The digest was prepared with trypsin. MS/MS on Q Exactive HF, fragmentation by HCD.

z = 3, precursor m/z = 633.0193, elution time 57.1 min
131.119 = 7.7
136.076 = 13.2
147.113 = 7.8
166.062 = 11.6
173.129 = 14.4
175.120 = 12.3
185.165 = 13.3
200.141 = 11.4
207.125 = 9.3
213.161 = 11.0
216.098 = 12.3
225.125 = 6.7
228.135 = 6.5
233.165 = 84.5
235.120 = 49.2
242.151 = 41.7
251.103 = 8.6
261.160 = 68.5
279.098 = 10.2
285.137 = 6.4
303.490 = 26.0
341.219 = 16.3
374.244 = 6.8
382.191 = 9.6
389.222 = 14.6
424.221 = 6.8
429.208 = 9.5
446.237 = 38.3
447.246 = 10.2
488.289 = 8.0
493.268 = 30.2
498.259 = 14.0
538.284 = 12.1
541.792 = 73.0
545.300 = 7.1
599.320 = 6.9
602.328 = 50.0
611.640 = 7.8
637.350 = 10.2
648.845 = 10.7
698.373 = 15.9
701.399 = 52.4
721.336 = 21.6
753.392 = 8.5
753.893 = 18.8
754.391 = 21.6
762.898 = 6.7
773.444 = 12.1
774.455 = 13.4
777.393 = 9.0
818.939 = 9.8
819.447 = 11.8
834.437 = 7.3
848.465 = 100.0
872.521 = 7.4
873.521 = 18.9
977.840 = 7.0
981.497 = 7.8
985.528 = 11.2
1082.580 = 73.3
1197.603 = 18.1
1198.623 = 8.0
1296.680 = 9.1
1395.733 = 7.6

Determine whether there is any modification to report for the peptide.
No, none to report.

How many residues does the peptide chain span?
Its length is 17 residues.

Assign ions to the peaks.
175.120 y1, 446.237 y4, 545.300 y5, 602.328 y6, 701.399 y7, 848.465 y8, 985.528 y9, 493.268 y9²⁺, 1082.580 y10, 541.792 y10²⁺, 1197.603 y11, 1296.680 y12, 648.845 y12²⁺, 1395.733 y13, 698.373 y13²⁺, 818.939 y15²⁺, 261.160 b2, 374.244 b3, 429.208 y4-NH3, 753.392 y14-H2O²⁺, 753.893 y14-NH3²⁺, 233.165 a2, 200.141 int(QV-CO), 207.125 int(PH-CO), 228.135 int(QV), 235.120 int(PH), 242.151 int(LQ), 285.137 int(HF), 341.219 int(LQV), 382.191 int(PHF), 389.222 int(FLQ), 488.289 int(FLQV), 637.350 int(PHFVGV), 754.391 y14-NH3²⁺+i, 819.447 y15²⁺+i

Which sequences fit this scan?
IFLQVVDPHFVGVPSSR 0.99

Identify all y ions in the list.
y1, y4, y5, y6, y7, y8, y9, y10, y11, y12, y13 and y15.

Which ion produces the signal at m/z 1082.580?
Peak m/z 1082.580 -> y10: the last 10 residues (PHFVGVPSSR), charge 1+.

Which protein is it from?
Probable Ufm1-specific protease 1 (Ufsp1, Q4V6M7), residues 188 to 204.

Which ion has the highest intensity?
Identity of m/z 848.465: y8 - the last 8 residues (FVGVPSSR), charge 1+.